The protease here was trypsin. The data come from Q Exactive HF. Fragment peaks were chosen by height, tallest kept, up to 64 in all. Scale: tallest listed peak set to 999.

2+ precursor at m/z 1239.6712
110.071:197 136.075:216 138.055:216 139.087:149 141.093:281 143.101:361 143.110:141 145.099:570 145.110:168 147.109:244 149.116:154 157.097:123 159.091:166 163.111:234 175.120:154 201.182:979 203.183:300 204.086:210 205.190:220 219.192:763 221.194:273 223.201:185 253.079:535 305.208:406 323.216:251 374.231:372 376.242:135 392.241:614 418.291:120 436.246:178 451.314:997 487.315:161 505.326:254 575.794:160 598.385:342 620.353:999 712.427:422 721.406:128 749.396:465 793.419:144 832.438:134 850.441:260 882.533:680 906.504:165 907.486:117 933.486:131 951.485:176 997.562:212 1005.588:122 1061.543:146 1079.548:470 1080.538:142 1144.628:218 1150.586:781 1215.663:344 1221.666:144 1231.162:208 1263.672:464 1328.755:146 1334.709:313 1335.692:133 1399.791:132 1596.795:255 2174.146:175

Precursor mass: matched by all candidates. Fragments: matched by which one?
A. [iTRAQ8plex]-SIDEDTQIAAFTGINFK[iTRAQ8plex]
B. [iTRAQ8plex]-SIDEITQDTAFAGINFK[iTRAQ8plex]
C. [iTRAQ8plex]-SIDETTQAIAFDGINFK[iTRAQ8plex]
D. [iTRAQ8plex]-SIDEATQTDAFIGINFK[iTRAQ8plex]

C = [iTRAQ8plex]-SIDETTQAIAFDGINFK[iTRAQ8plex]. Tally of matched b and y ions: 9 for A, 9 for B, 20 for C and 11 for D.

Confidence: very strong
Matched peaks: 392.241 = b1 | 451.314 = y1 | 487.315 = b2-H2O | 505.326 = b2 | 598.385 = y2 | 620.353 = b3 | 712.427 = y3 | 721.406 = a4 | 749.396 = b4 | 832.438 = b5-H2O | 850.441 = b5 | 882.533 = y5 | 933.486 = b6-H2O | 951.485 = b6 | 997.562 = y6 | 1061.543 = b7-H2O | 1079.548 = b7 | 1144.628 = y7 | 1150.586 = b8 | 1215.663 = y8 | 1231.162 = p-NH3²⁺ | 1263.672 = b9 | 1328.755 = y9 | 1334.709 = b10 | 1399.791 = y10 | 1596.795 = b12